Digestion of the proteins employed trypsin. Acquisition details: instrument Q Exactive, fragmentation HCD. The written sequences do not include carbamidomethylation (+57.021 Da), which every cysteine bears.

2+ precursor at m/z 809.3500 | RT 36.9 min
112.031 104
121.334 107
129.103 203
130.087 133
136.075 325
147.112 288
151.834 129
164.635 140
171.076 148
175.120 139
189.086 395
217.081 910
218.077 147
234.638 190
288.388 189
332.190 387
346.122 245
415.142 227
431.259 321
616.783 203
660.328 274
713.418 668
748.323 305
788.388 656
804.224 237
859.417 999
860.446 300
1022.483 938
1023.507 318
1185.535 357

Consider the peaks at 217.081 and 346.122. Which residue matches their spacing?
Observed difference: 129.041. Matching residue: glutamate (E). Residue mass: 129.043.

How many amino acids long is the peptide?
Number of residues: 14.

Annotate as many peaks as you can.
859.42 = y8 | 1022.48 = y9 | 217.08 = b2 | 788.39 = y7 | 189.09 = a2 | 332.19 = y3 | 1185.54 = y10 | 136.08 = Y immonium | 431.26 = y4 | 147.11 = y1 | 660.33 = y6 | 346.12 = b3 | 415.14 = b4-18 | 129.10 = y1-18 | 130.09 = y1-17

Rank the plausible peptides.
SEESYYAQNDVGQK
Conf.: 0.99